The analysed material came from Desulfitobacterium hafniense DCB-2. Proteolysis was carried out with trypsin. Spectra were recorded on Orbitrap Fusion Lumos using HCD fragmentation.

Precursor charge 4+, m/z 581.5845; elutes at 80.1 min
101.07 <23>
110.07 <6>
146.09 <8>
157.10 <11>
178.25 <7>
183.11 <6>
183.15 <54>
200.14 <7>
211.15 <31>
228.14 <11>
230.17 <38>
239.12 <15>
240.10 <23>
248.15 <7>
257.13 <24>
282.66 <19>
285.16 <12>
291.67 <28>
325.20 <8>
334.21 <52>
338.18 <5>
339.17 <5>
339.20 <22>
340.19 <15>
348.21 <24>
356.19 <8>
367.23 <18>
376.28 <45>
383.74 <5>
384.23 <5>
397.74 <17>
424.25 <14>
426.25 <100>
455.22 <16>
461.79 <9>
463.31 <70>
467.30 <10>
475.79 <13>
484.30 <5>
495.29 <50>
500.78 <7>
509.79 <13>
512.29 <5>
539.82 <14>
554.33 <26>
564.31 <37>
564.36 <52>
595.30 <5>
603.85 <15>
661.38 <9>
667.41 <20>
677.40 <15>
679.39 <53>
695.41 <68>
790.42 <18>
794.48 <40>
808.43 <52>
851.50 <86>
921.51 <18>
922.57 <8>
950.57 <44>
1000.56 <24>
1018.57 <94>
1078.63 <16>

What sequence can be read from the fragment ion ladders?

Precursor record: m/z 581.5845 | charge 4+ | neutral mass 2322.309 Da.

y series from the C-terminal end, starting value H2O + H+ (19.018):
y1 376.28: +357.26 = K(+229.16)
y2 463.31: +87.03 = S
y3 564.36: +101.05 = T
y4 679.39: +115.03 = D
y5 808.43: +129.04 = E
y6 921.51: +113.08 = L/I
y7 1018.57: +97.06 = P
The last y ion falls 1304.75 short of MH+, which corresponds to an unassigned stretch

b-ion series, N-terminus onward, starting at 1.007 (a proton):
b1 367.23: +366.22 = H with the terminal +229.16
b2 424.25: +57.02 = G
b3 495.29: +71.04 = A
b5 695.41: +200.12 = a gap that may be L/I + S, or T + V (this step gives no order)
b6 794.48: +99.07 = V
b7 851.50: +57.02 = G
b8 950.57: +99.07 = V
b9 1078.63: +128.06 = Q

Joining the ladders at b 1078.63 and y 1018.57: 227.12 = a gap that may be A + R, or L/I + N, or Q + V (this step gives no order)

These singly charged ions give only part of the sequence: (+229.16)-HGA(200.12 Da)VGVQ(227.12 Da)PLEDTSK(+229.16). L stands for leucine or isoleucine, which have the same mass.

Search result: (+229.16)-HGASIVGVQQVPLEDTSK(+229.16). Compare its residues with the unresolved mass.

The gap of 200.12 is SI, calculated 200.116.
The gap of 227.12 is QV, calculated 227.127.
Whole peptide: calculated 2322.295 Da, measured 2322.309.

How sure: 0.99
Explained peaks: 426.25 b7++, 1018.57 y7+, 851.50 b7+, 463.31 y2+, 695.41 b5+, 183.15 PL-CO internal, 679.39 y4+, 808.43 y5+, 564.36 y3+, 495.29 b3+, 376.28 y1+, 950.57 b8+, 794.48 b6+, 230.17 intact tag, 564.31 b4-H2O+, 211.15 PL internal, 291.67 b4++, 1000.56 y7-H2O+, 348.21 b5++, 257.13 QQ internal, 101.07 immonium Q, 339.20 b5-H2O++, 667.41 a5+, 282.66 b4-H2O++, 790.42 y5-H2O+, 367.23 b1+, 921.51 y6+, 397.74 b6++, 455.22 PLED internal, 1078.63 b9+, 340.19 PLE internal, 603.85 b10++, 677.40 b5-H2O+, 424.25 b2+, 539.82 b9++, 475.79 b8++, 509.79 y7++, 285.16 GVQ internal, 228.14 VQ internal, 157.10 VG internal, 467.30 a3+, 661.38 y4-H2O+, 922.57 a8+, 356.19 VQQ internal, 248.15 b3++, 200.14 VQ-CO internal, 500.78 y7-H2O++, 110.07 immonium H, 384.23 VGVQ internal